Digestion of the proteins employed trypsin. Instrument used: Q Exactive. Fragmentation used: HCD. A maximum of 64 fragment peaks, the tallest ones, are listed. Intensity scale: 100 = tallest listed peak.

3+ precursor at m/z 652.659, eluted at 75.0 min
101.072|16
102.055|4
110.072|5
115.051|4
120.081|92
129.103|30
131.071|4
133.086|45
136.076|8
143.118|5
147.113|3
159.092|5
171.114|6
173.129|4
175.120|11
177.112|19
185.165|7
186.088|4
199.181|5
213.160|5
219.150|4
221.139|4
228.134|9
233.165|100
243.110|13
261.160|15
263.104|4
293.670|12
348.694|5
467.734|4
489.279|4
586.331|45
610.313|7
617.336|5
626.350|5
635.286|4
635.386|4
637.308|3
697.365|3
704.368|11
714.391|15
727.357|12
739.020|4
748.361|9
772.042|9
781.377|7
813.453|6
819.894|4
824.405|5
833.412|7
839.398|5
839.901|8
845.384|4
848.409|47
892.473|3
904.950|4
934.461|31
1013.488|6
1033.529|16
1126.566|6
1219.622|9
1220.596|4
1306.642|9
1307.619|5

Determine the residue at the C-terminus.
Residue: arginine (R).

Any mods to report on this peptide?
None to report.

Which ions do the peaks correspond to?
m/z 101.072: immonium Q
m/z 102.055: immonium E
m/z 115.051: int(GG)
m/z 120.081: immonium F
m/z 143.118: int(IG-CO)
m/z 159.092: immonium W
m/z 171.114: int(IG)
m/z 175.120: y1
m/z 186.088: int(GQ)
m/z 228.134: int(IGG)
m/z 233.165: a2
m/z 243.110: int(GGQ)
m/z 261.160: b2
m/z 467.734: y8²⁺
m/z 610.313: y10²⁺
m/z 617.336: y5
m/z 704.368: y6
m/z 727.357: y12²⁺
m/z 819.894: y14²⁺
m/z 833.412: y7
m/z 839.398: y15-H2O²⁺
m/z 839.901: y15-NH3²⁺
m/z 848.409: y15²⁺
m/z 904.950: y16²⁺
m/z 934.461: y8
m/z 1033.529: y9
m/z 1306.642: y11

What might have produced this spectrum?
#1 FIGGQFSWVTESGKQER: 99%

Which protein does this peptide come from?
Uncharacterized protein (AXG93_3253s1090, A0A176WQE4), residues 527 to 543.